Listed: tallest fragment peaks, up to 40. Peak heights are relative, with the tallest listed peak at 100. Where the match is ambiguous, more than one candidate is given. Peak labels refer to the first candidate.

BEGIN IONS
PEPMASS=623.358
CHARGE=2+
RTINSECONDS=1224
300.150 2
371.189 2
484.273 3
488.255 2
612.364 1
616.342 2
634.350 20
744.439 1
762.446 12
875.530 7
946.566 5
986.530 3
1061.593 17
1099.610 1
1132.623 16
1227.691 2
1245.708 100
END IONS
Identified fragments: y6 (634.350), y7 (762.446), y8 (875.530), y9 (946.566), y10 (1061.593), y11 (1132.623), b3 (300.150), b4 (371.189), b5 (484.273), b6 (612.364), b10 (986.530), b11 (1099.610), precursor (1245.708)
Proposed sequence: IADALKPGGYLK - 99%
Modifications: none | Elemental formula: C58H96N14O16 | Share of listed intensity explained: 97% | Bond coverage: 8 of 11 | Protein: Anamorsin homolog (PDIGIT_LOCUS11209, A0A9W4UKX7) | Protein positions: 81-92 | Observed mass: 1244.701 Da | Stretches of unproven order: P7-Y10

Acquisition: Origin (species): Periconia digitata. Experimental condition: strain: Y3 (CNCM I-4278); material: mycelium. Cleavage enzyme: trypsin. Instrument | timsTOF Pro.